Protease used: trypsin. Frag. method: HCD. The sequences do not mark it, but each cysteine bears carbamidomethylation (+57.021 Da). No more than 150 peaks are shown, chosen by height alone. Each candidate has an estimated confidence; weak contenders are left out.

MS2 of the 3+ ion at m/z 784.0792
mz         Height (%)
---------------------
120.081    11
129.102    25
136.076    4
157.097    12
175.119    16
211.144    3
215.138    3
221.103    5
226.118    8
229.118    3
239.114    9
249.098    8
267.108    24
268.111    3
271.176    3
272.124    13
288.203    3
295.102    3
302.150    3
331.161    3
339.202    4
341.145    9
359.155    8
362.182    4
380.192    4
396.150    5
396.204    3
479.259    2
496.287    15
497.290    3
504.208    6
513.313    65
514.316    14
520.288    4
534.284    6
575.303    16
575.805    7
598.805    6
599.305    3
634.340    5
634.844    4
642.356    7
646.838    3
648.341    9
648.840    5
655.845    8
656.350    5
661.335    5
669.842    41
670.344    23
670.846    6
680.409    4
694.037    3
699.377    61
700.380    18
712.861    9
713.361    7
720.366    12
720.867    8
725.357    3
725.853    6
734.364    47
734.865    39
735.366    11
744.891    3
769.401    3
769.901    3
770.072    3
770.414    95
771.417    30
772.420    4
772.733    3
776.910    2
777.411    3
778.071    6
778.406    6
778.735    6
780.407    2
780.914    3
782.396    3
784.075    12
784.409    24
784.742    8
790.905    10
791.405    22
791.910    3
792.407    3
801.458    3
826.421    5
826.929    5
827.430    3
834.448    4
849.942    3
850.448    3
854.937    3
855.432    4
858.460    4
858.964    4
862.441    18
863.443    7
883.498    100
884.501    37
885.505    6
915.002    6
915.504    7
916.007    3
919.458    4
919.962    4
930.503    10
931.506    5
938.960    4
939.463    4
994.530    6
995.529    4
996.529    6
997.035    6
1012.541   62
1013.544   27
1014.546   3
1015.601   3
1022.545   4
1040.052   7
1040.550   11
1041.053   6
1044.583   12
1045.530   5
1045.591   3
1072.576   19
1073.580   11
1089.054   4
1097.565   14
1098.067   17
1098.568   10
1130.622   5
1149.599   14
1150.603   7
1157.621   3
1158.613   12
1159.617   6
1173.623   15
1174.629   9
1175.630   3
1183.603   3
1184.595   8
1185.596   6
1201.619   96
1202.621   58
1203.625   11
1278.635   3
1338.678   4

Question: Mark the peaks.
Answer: 175.119 = y1 +R | 288.203 = y2 +L | 513.313 = y4 +PQ | 642.356 = y5 +E | 699.377 = y6 +G | 770.414 = y7 +A | 883.498 = y8 +L | 1012.541 = y9 +E | 1149.599 = y10 +H | 575.303 = y10++ | 1278.635 = y11 +E | 744.891 = y13++ +PL | 780.407 = y14++ +A | 858.460 = y15++ +R | 915.002 = y16++ +L | 996.529 = y17++ +Y | 1040.052 = y18++ +S | 1097.565 = y19++ +D | 157.097 = b1 +[+43.0058]-L | 272.124 = b2 +D | 359.155 = b3 +S | 791.405 = b6 +YLR | 396.204 = b6++ | 862.441 = b7 +A | 1072.576 = b9 +PL | 1201.619 = b10 +E | 1338.678 = b11 +H | 669.842 = b11++ | 734.364 = b12++ +E | 790.905 = b13++ +L | 826.421 = b14++ +A | 854.937 = b15++ +G | 919.458 = b16++ +E | 271.176 = y2-NH3 | 496.287 = y4-NH3 | 994.530 = y9-H2O | 849.942 = y15-NH3++ | 1089.054 = y19-NH3++ | 341.145 = b3-H2O | 504.208 = b4-H2O | 1183.603 = b10-H2O | 1184.595 = b10-NH3 | 661.335 = b11-NH3++ | 725.357 = b12-H2O++ | 725.853 = b12-NH3++ | 782.396 = b13-NH3++ | 129.102 = a1 | 331.161 = a3 | 834.448 = a7 | 1044.583 = a9 | 1173.623 = a10 | 778.071 = precursor-H2O+++ | 784.075 = precursor+++ | 211.144 = internal-PL | 226.118 = internal-PQ | 239.114 = internal-EH-CO | 249.098 = internal-EH-H2O | 267.108 = internal-EH | 339.202 = internal-PQL | 362.182 = internal-LEH-H2O | 380.192 = internal-LEH | 396.150 = internal-EHE | 520.288 = internal-SYLR | 136.076 = imm(Y) | 268.111 = internal-EH isotope | 497.290 = y4-NH3 isotope | 514.316 = y4 isotope | 575.805 = y10++ isotope | 670.344 = b11++ isotope | 670.846 = b11++ 2nd isotope | 700.380 = y6 isotope | 734.865 = b12++ isotope | 735.366 = b12++ 2nd isotope | 771.417 = y7 isotope | 772.420 = y7 2nd isotope | 778.406 = precursor-H2O+++ isotope | 778.735 = precursor-H2O+++ 2nd isotope | 780.914 = y14++ isotope | 784.409 = precursor+++ isotope | 784.742 = precursor+++ 2nd isotope | 792.407 = b6 isotope | 826.929 = b14++ isotope | 827.430 = b14++ 2nd isotope | 850.448 = y15-NH3++ isotope | 855.432 = b15++ isotope | 858.964 = y15++ isotope | 863.443 = b7 isotope | 884.501 = y8 isotope | 885.505 = y8 2nd isotope | 915.504 = y16++ isotope | 916.007 = y16++ 2nd isotope | 919.962 = b16++ isotope | 995.529 = y9-H2O isotope | 997.035 = y17++ isotope | 1013.544 = y9 isotope | 1014.546 = y9 2nd isotope | 1040.550 = y18++ isotope | 1041.053 = y18++ 2nd isotope | 1045.591 = a9 isotope | 1073.580 = b9 isotope | 1098.067 = y19++ isotope | 1098.568 = y19++ 2nd isotope | 1150.603 = y10 isotope | 1174.629 = a10 isotope | 1175.630 = a10 2nd isotope | 1185.596 = b10-NH3 isotope | 1202.621 = b10 isotope | 1203.625 = b10 2nd isotope

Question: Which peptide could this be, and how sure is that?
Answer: [+43.0058]-LDSYLRAPLEHELAGEPQLR
Conf.: firm, 99%
Other possibilities: n/a

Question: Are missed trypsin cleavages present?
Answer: It contains 1, located after R6.

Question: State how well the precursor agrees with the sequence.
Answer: The error is +3.4 ppm, given a calculated m/z of 784.0765.

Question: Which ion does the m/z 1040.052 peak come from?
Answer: m/z 1040.052 is y18++: the last 18 residues (SYLRAPLEHELAGEPQLR), charge 2+.